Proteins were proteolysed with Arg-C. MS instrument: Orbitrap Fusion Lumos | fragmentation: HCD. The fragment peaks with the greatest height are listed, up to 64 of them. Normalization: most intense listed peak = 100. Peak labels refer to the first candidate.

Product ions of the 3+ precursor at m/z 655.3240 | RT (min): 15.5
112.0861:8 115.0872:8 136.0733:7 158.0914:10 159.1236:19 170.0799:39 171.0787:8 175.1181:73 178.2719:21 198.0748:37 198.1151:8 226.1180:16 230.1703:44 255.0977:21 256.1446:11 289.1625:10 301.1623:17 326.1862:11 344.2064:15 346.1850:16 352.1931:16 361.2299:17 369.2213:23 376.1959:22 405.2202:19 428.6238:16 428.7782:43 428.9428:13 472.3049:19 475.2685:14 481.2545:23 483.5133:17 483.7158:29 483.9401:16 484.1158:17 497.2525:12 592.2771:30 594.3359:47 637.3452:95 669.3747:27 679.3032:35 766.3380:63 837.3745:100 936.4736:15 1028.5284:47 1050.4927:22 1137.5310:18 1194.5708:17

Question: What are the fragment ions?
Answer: 175.12 y1 +R, 289.16 y2 +N, 376.20 y3 +S, 592.28 y5 +SE, 679.30 y6 +S, 766.34 y7 +S, 837.37 y8 +A, 1050.49 y11 +GGV, 1137.53 y12 +S, 669.37 b4, 1028.53 b9, 158.09 y1-17, 326.19 b4-18(2+), 405.22 b6-18(2+), 112.09 imm. R-17, 230.17 intact tag

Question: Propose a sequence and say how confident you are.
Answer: (+229.16)-PGGK(+100.02)TGSGGVASSSESNR (confidence 90%)

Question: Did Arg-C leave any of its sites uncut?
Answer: There are none.

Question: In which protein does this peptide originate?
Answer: Splicing factor 3A subunit 2 (SF3A2, Q15428, Homo sapiens), residues 7 to 24 (other genes whose proteins hold it: 2).

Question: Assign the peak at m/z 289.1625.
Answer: m/z 289.1625: y2, the last 2 residues (NR), charge 1+.

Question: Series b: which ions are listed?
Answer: b4 and b9.